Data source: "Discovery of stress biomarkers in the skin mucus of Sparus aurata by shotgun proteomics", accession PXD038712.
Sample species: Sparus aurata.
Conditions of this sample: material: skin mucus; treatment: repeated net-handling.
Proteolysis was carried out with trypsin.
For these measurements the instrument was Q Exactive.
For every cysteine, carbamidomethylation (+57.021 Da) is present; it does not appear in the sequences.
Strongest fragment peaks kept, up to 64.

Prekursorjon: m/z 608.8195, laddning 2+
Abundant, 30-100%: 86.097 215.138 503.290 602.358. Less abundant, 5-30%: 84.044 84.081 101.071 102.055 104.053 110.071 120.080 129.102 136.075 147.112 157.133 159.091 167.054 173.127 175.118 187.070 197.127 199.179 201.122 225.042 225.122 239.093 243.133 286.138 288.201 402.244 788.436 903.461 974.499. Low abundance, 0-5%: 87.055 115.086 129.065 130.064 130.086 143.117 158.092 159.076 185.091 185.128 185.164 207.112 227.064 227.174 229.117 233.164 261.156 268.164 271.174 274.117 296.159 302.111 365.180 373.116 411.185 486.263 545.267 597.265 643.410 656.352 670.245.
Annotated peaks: 175.118 is y(1) +R | 288.201 is y(2) +L | 402.244 is y(3) +N | 503.290 is y(4) +T | 602.358 is y(5) +V | 788.436 is y(6) +W | 903.461 is y(7) +D | 974.499 is y(8) +A | 243.133 is b(2) +EL | 158.092 is y(1)-NH3 | 271.174 is y(2)-NH3 | 486.263 is y(4)-NH3 | 225.122 is b(2)-H2O | 296.159 is b(3)-H2O | 411.185 is b(4)-H2O | 597.265 is b(5)-H2O | 102.055 is a(1) | 215.138 is a(2) | 157.133 is internal-LA-CO | 159.076 is internal-AD-CO | 173.127 is internal-VT-CO | 185.128 is internal-LA | 187.070 is internal-AD | 201.122 is internal-VT | 274.117 is internal-DW-CO | 302.111 is internal-DW | 84.044 is imm(E-H2O) | 86.097 is imm(L/I) | 87.055 is imm(N) | 159.091 is imm(W)
Proposed peptide: ELADWVTNLR, 99%
Chemical formula: C54H85N15O17
Error: -0.3 ppm
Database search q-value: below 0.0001
Protein: Ferritin (fth1a, A0A671TR55)
Residues: 144-153
Organism: Sparus aurata